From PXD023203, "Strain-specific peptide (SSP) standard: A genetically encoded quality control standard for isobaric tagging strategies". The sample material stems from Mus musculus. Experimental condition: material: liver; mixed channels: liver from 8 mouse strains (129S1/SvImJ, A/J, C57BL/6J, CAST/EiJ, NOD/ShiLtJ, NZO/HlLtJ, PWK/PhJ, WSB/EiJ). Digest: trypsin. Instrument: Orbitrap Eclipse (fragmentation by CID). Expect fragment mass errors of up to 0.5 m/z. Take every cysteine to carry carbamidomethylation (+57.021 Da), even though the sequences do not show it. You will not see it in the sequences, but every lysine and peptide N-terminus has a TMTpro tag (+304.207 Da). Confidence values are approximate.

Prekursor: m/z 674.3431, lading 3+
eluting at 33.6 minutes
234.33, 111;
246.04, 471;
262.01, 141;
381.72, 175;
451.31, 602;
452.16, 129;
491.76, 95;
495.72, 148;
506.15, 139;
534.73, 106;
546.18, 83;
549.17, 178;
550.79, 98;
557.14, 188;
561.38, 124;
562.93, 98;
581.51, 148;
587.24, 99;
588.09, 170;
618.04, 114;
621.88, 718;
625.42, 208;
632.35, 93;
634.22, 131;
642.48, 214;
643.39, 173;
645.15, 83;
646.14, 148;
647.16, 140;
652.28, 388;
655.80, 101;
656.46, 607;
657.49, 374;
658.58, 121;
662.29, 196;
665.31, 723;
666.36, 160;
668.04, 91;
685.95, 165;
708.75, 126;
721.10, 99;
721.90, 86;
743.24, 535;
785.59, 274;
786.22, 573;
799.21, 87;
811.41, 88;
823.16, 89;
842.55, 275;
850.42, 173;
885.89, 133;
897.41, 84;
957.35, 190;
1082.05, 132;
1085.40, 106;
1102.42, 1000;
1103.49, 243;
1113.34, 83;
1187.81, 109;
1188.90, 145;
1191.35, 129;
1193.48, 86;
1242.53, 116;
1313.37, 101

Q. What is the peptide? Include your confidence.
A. EQQEYMEAQEK - 98%

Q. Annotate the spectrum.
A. 451.31: y1; 452.16: y1 M+1; 491.76: b5^2+; 557.14: b6^2+; 621.88: b7^2+; 662.29: a3; 786.22: b10^2+; 1113.34: b6; 1242.53: b7

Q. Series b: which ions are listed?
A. b5, b6, b7 and b10.